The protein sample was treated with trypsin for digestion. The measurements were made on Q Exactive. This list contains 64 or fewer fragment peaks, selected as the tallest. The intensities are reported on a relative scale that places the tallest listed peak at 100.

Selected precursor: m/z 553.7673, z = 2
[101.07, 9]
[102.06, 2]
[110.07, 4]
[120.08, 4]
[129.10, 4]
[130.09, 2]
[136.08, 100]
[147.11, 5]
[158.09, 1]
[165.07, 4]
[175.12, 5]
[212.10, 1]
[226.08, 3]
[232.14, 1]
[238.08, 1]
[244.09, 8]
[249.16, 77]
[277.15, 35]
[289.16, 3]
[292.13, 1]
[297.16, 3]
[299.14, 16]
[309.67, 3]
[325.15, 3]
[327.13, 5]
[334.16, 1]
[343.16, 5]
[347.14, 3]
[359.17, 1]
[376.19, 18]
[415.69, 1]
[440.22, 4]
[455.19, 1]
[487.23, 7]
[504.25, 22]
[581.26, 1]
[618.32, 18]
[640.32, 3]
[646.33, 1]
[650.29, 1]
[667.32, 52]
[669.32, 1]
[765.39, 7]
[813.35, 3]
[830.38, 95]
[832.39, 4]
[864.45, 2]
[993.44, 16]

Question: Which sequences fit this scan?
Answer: LYYYQSGGR
Estimated probability: 0.99

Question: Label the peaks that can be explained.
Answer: 101.07 imm. Q; 136.08 imm. Y; 158.09 y1-NH3; 175.12 y1; 232.14 y2; 249.16 a2; 277.15 b2; 289.16 y3; 292.13 int(YQ); 299.14 int(YY-CO); 327.13 int(YY); 334.16 y6++; 359.17 y4-NH3; 376.19 y4; 415.69 y7++; 440.22 b3; 455.19 int(YYQ); 487.23 y5-NH3; 504.25 y5; 650.29 y6-NH3; 667.32 y6; 813.35 y7-NH3; 830.38 y7; 993.44 y8

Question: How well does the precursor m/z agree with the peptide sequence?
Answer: Compared with the calculated m/z (553.7669), the error amounts to +0.7 ppm.

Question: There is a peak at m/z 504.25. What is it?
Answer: The m/z 504.25 peak is y5, meaning the last 5 residues (QSGGR), charge 1+.